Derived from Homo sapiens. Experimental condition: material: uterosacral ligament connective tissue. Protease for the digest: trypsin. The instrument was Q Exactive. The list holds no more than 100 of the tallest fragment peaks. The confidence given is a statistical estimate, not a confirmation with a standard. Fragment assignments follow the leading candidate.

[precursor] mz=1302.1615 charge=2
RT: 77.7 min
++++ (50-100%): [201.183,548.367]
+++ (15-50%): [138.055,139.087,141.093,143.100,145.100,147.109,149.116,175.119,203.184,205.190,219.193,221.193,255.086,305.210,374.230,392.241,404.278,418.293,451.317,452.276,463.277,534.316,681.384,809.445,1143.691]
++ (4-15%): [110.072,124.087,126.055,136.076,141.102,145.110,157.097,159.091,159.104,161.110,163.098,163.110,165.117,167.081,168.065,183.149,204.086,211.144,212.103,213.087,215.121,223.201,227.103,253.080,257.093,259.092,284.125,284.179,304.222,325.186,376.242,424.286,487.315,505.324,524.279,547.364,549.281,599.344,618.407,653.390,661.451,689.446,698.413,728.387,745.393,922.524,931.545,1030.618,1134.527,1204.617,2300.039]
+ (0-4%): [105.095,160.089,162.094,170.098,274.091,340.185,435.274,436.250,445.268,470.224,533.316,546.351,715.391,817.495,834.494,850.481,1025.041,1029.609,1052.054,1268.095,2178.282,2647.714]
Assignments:
175.119: y1 +R
549.281: y4 +WTS
745.393: y6 +PV
1204.617: y10
392.241: b1 +(+304.21)-S
463.277: b2 +A
534.316: b3 +A
681.384: b4 +F
809.445: b5 +Q
922.524: b6 +I
728.387: y6-NH3
445.268: b2-H2O
653.390: a4
159.091: imm. W
305.210: intact tag
Sequence: (+304.21)-SAAFQIQSFDIVC(+57.02)SPVWTSR
Probability: 90%
Mods: an iTRAQ 8-plex tag on the N-terminus and carbamidomethylation on C13; Calculated mass: 2602.3157 Da; Intensity explained: 17%; Bonds covered: 10 of 19; Protein match: Collagen alpha-1(XII) chain (COL12A1, Q99715); Position in protein: 2698-2717; Protein's organism: Homo sapiens